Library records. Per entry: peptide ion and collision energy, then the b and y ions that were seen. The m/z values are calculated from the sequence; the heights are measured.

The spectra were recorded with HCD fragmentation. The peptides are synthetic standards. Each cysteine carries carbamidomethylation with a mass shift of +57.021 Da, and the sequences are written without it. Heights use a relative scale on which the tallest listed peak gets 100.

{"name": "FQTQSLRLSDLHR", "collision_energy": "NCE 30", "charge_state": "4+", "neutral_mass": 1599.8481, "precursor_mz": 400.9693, "peaks": [[156.593, 10, "y2^2"], [175.119, 29, "y1"], [213.135, 19, "y3^2"], [270.648, 1, "y4^2"], [276.134, 10, "b2"], [312.178, 21, "y2"], [366.212, 1, "y9^3"], [425.262, 24, "y3"], [431.233, 2, "b7^2"], [442.581, 1, "y11^3"], [448.757, 10, "y7^2"], [505.299, 15, "y8^2"], [540.289, 15, "y4"], [548.815, 100, "y9^2"], [612.844, 34, "y10^2"], [627.321, 10, "y5"], [645.346, 3, "b11^2"], [663.368, 7, "y11^2"], [740.405, 6, "y6"]]}

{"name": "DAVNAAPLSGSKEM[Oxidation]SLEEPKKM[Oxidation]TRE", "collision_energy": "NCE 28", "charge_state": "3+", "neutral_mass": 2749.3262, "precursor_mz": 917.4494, "peaks": [[148.060, 3, "y1"], [187.071, 10, "b2"], [286.140, 8, "b3"], [400.183, 8, "b4"], [453.247, 7, "y7^2"], [471.220, 21, "b5"], [542.257, 13, "b6"], [896.447, 27, "b10"], [905.487, 6, "y7"], [956.461, 6, "y16^2"], [999.977, 9, "y17^2"], [1105.046, 100, "y19^2"], [1140.564, 22, "y20^2"], [1176.083, 8, "y21^2"], [1233.104, 10, "y22^2"]]}

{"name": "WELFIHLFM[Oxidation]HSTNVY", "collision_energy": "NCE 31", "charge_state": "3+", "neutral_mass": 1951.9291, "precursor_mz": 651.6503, "peaks": [[182.081, 100, "y1"], [281.150, 24, "y2"], [316.129, 64, "b2"], [413.716, 3, "b6^2"], [429.213, 19, "b3"], [576.282, 32, "b4"], [632.793, 7, "y10^2"], [685.839, 4, "b10^2"], [729.355, 28, "b11^2"], [762.869, 15, "y12^2"], [779.879, 13, "b12^2"], [819.411, 29, "y13^2"], [826.425, 9, "b6"], [836.901, 61, "b13^2"], [883.932, 7, "y14^2"], [886.435, 12, "b14^2"], [939.509, 10, "b7"], [1014.435, 8, "y8"], [1127.519, 4, "y9"], [1233.613, 3, "b9"], [1264.578, 4, "y10"]]}

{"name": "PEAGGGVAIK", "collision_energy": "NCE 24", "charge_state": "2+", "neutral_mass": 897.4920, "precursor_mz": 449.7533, "peaks": [[147.113, 31, "y1"], [227.103, 70, "b2"], [260.197, 10, "y2"], [298.140, 22, "b3"], [601.367, 16, "y7"], [639.310, 14, "b8"], [672.404, 100, "y8"], [752.394, 11, "b9"], [801.446, 57, "y9"]]}

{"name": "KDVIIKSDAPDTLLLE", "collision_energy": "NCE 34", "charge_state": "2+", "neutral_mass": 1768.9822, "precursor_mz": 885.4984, "peaks": [[148.060, 30, "y1"], [244.129, 54, "b2"], [261.145, 75, "y2"], [343.198, 45, "b3"], [374.229, 5, "y3"], [456.282, 78, "b4"], [485.782, 2, "b9^2"], [534.308, 4, "b10^2"], [569.366, 100, "b5"], [591.822, 24, "b11^2"], [642.346, 61, "b12^2"], [697.461, 17, "b6"], [698.888, 53, "b13^2"], [755.430, 16, "b14^2"], [784.493, 5, "b7"], [811.972, 2, "b15^2"], [871.477, 2, "y8"], [899.520, 16, "b8"], [970.557, 37, "b9"], [1067.609, 1, "b10"], [1182.636, 6, "b11"], [1201.631, 3, "y11"], [1283.684, 11, "b12"], [1396.768, 8, "b13"]]}

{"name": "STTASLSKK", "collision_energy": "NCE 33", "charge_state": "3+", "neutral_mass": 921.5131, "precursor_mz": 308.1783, "peaks": [[147.113, 74, "y1"], [189.087, 22, "b2"], [275.208, 61, "y2"], [281.682, 5, "y5^2"], [317.200, 5, "y6^2"], [362.240, 100, "y3"], [475.324, 33, "y4"], [562.356, 98, "y5"], [633.393, 52, "y6"], [734.441, 9, "y7"]]}

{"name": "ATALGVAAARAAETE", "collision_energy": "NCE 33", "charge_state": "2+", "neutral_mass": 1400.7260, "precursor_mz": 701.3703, "peaks": [[148.060, 18, "y1"], [173.092, 17, "b2"], [244.129, 26, "b3"], [249.108, 38, "y2"], [357.213, 11, "b4"], [378.151, 2, "y3"], [414.235, 15, "b5"], [441.761, 1, "b10^2"], [449.188, 1, "y4"], [477.280, 1, "b11^2"], [494.757, 1, "y10^2"], [512.799, 1, "b12^2"], [513.303, 8, "b6"], [520.225, 1, "y5"], [579.809, 1, "y12^2"], [584.340, 3, "b7"], [655.377, 1, "b8"], [676.326, 10, "y6"], [726.414, 1, "b9"], [747.363, 22, "y7"], [818.400, 42, "y8"], [882.516, 5, "b10"], [889.437, 100, "y9"], [953.553, 3, "b11"], [988.506, 25, "y10"], [1024.590, 8, "b12"], [1045.527, 94, "y11"], [1153.632, 12, "b13"], [1158.611, 14, "y12"], [1229.648, 7, "y13"], [1254.680, 1, "b14"]]}

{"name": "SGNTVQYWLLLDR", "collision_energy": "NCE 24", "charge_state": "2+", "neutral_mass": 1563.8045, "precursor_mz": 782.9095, "peaks": [[145.061, 2, "b2"], [175.119, 7, "y1"], [259.104, 10, "b3"], [290.146, 17, "y2"], [360.151, 26, "b4"], [403.230, 27, "y3"], [459.220, 20, "b5"], [516.314, 28, "y4"], [553.803, 1, "y8^2"], [587.278, 8, "b6"], [603.338, 1, "y9^2"], [629.398, 24, "y5"], [653.861, 1, "y10^2"], [710.883, 2, "y11^2"], [739.394, 1, "y12^2"], [750.342, 8, "b7"], [815.477, 38, "y6"], [936.421, 4, "b8"], [978.541, 49, "y7"], [1049.505, 5, "b9"], [1106.599, 100, "y8"], [1162.589, 4, "b10"], [1205.668, 23, "y9"], [1275.673, 1, "b11"], [1306.715, 7, "y10"], [1390.700, 1, "b12"], [1420.758, 1, "y11"]]}

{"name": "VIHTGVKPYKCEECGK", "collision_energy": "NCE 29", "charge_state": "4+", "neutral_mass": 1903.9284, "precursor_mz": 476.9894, "peaks": [[147.113, 4, "y1"], [204.134, 3, "y2"], [213.160, 5, "b2"], [350.219, 5, "b3"], [364.165, 4, "y3"], [390.835, 15, "y9^3"], [391.644, 1, "y6^2"], [433.534, 2, "y10^3"], [451.266, 1, "b4"], [455.691, 3, "y7^2"], [471.583, 1, "b12^3"], [485.564, 2, "y12^3"], [493.208, 3, "y4"], [508.288, 4, "b5"], [519.246, 10, "y13^3"], [537.223, 4, "y8^2"], [562.335, 1, "b10^2"], [564.933, 100, "y14^3"], [585.750, 43, "y9^2"], [586.948, 1, "b15^3"], [602.627, 21, "y15^3"], [607.356, 7, "b6"], [622.250, 3, "y5"], [649.797, 4, "y10^2"], [699.331, 1, "y11^2"], [727.842, 10, "y12^2"], [778.366, 25, "y13^2"], [782.281, 9, "y6"], [910.376, 5, "y7"], [1073.439, 1, "y8"], [1170.492, 4, "y9"]]}

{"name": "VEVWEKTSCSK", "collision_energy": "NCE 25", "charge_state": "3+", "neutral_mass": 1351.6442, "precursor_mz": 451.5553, "peaks": [[147.113, 1, "y1"], [229.118, 28, "b2"], [234.145, 2, "y2"], [241.107, 1, "y4^2"], [291.631, 1, "y5^2"], [328.187, 2, "b3"], [355.679, 1, "y6^2"], [386.205, 1, "b6^2"], [394.175, 1, "y3"], [420.200, 3, "y7^2"], [436.729, 1, "b7^2"], [480.245, 1, "b8^2"], [481.208, 4, "y4"], [513.240, 37, "y8^2"], [562.774, 100, "y9^2"], [582.255, 10, "y5"], [627.295, 74, "y10^2"], [643.309, 1, "b5"], [710.350, 7, "y6"], [839.393, 10, "y7"], [1025.472, 3, "y8"]]}

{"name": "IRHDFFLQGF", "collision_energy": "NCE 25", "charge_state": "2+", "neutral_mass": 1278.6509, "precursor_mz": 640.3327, "peaks": [[166.086, 24, "y1"], [223.108, 17, "y2"], [270.192, 5, "b2"], [335.177, 3, "b5^2"], [351.166, 23, "y3"], [407.251, 3, "b3"], [408.711, 29, "b6^2"], [464.250, 7, "y4"], [465.253, 31, "b7^2"], [522.278, 13, "b4"], [529.283, 100, "b8^2"], [557.793, 49, "b9^2"], [583.791, 2, "y9^2"], [611.319, 3, "y5"], [669.347, 23, "b5"], [758.387, 2, "y6"], [816.415, 52, "b6"], [929.499, 82, "b7"], [1010.473, 5, "y8"], [1057.558, 24, "b8"], [1114.579, 7, "b9"], [1166.574, 1, "y9"]]}

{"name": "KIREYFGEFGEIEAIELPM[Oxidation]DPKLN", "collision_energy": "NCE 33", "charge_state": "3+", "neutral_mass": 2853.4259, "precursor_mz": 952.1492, "peaks": [[133.061, 28, "y1"], [246.145, 18, "y2"], [415.707, 24, "y7^2"], [419.235, 11, "b6^2"], [471.293, 100, "y4"], [512.267, 14, "b8^2"], [586.320, 14, "y5"], [614.311, 15, "b10^2"], [678.833, 54, "b11^2"], [735.375, 29, "b12^2"], [799.896, 23, "b13^2"], [830.408, 77, "y7"], [835.415, 30, "b14^2"], [943.492, 45, "y8"], [1023.526, 28, "b8"], [1072.534, 18, "y9"], [1356.658, 28, "b11"]]}

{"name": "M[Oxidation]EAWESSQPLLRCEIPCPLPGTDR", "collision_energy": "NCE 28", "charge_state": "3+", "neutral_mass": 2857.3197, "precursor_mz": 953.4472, "peaks": [[175.119, 13, "y1"], [277.085, 70, "b2"], [290.146, 1, "y2"], [348.122, 100, "b3"], [378.206, 1, "y7^2"], [458.221, 2, "y8^2"], [506.748, 31, "y9^2"], [534.202, 19, "b4"], [545.268, 20, "y5"], [563.290, 3, "y10^2"], [658.352, 1, "y6"], [663.244, 17, "b5"], [750.276, 3, "b6"], [755.405, 31, "y7"], [785.877, 13, "y13^2"], [837.308, 2, "b7"], [842.419, 5, "y14^2"], [867.385, 8, "b14^2"], [898.961, 1, "y15^2"], [915.435, 9, "y8"], [923.927, 5, "b15^2"], [947.487, 46, "y16^2"], [965.367, 6, "b8"], [1011.517, 10, "y17^2"], [1012.488, 88, "y9"], [1055.033, 15, "y18^2"], [1098.549, 44, "y19^2"], [1125.572, 7, "y10"], [1163.070, 36, "y20^2"], [1254.615, 1, "y11"], [1256.110, 35, "y21^2"], [1288.588, 1, "b11"], [1291.628, 15, "y22^2"], [1356.149, 2, "y23^2"], [1444.689, 1, "b12"], [1846.846, 3, "b15"]]}